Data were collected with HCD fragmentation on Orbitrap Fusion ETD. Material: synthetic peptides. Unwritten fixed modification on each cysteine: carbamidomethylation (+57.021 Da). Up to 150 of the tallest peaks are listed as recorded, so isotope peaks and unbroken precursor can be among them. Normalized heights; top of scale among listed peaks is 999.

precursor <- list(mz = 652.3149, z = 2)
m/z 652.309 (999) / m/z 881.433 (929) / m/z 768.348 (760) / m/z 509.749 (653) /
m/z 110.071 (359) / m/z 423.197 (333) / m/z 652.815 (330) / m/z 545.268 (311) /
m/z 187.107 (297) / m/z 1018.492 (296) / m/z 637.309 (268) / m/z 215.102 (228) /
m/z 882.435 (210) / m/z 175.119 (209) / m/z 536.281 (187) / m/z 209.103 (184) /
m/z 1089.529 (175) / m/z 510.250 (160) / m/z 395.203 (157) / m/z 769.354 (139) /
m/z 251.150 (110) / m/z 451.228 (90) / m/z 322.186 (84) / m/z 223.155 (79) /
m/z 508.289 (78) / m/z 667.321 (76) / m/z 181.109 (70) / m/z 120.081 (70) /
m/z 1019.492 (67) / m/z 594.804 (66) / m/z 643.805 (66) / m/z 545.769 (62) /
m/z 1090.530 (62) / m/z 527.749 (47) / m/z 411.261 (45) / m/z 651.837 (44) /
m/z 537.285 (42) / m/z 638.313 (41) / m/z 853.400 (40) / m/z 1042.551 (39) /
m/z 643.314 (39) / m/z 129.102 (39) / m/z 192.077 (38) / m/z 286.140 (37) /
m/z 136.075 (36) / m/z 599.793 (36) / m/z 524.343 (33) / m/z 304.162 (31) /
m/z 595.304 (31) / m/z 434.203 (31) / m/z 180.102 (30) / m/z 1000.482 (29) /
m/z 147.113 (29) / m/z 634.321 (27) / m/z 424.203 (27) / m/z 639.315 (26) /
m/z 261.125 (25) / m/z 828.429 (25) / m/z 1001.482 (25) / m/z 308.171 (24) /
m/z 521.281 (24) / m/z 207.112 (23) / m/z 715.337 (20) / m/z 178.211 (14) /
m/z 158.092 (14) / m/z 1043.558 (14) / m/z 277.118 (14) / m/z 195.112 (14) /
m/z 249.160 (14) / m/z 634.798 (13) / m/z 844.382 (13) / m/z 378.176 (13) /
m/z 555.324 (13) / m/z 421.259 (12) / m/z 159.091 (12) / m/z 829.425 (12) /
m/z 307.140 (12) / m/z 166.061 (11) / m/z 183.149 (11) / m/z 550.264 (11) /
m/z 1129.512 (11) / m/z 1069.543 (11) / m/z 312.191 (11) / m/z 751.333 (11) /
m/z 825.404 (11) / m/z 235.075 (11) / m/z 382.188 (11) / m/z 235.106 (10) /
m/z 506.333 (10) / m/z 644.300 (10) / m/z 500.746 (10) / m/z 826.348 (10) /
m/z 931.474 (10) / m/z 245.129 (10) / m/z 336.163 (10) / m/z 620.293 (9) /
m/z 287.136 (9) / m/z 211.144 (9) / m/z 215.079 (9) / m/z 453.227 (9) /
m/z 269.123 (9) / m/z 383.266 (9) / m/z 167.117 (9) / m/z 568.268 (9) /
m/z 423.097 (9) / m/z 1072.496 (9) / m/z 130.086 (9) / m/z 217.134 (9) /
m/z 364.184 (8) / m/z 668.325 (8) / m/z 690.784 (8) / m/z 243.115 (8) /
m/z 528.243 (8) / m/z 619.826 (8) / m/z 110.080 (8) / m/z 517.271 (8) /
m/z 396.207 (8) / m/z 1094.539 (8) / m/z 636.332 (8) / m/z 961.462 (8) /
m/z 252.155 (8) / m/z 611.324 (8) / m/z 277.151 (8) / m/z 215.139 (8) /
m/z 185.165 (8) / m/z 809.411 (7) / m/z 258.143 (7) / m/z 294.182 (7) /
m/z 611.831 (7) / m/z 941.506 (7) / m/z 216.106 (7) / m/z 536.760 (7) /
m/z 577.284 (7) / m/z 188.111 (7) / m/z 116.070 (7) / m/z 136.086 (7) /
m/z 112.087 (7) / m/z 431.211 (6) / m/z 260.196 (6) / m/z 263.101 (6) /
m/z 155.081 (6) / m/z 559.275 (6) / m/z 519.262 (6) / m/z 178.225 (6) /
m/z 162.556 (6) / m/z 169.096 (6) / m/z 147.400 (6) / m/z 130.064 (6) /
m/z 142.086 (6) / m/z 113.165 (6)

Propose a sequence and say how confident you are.
DVAHLMWFER (99%)

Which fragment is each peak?
Imm-H 110.07, Imm-R-NH3 112.09, Imm-F 120.08, y1-NH3 158.09, Imm-W 159.09, y1 175.12, internal AH-CO 181.11, a2 187.11, a2 M+1 188.11, internal AH 209.10, b2 215.10, b2 M+1 216.11, internal LM-CO 217.13, internal HL-CO 223.16, internal LM 245.13, internal HL 251.15, internal HL M+1 252.16, a3 258.14, internal FE 277.12, b3 286.14, y2-NH3 287.14, y2 304.16, internal VAH 308.17, internal AHL 322.19, internal HLM 382.19, a4 395.20, a4 M+1 396.21, internal VAHL 421.26, b4 423.20, b4 M+1 424.20, internal LMW 431.21, y3-NH3 434.20, y3 451.23, internal AHLM 453.23, a5 508.29, y7++ 509.75, y7++ M+1 510.25, b5 536.28, y8-NH3++ 536.76, b5 M+1 537.29, y8++ 545.27, y8++ M+1 545.77, internal HLMW 568.27, y9++ 594.80, y9++ M+1 595.30, y4 637.31, y4 M+1 638.31, y4 M+2 639.32, parent-H2O++ 643.31, parent-NH3++ 643.81, parent-NH3++ M+1 644.30, parent++ 652.31, parent++ M+1 652.82, b6 667.32, b6 M+1 668.33, y5 768.35, y5 M+1 769.35, a7 825.40, b7 853.40, y6 881.43, y6 M+1 882.44, y7 1018.49, y7 M+1 1019.49, y8-NH3 1072.50, y8 1089.53, y8 M+1 1090.53, b9 1129.51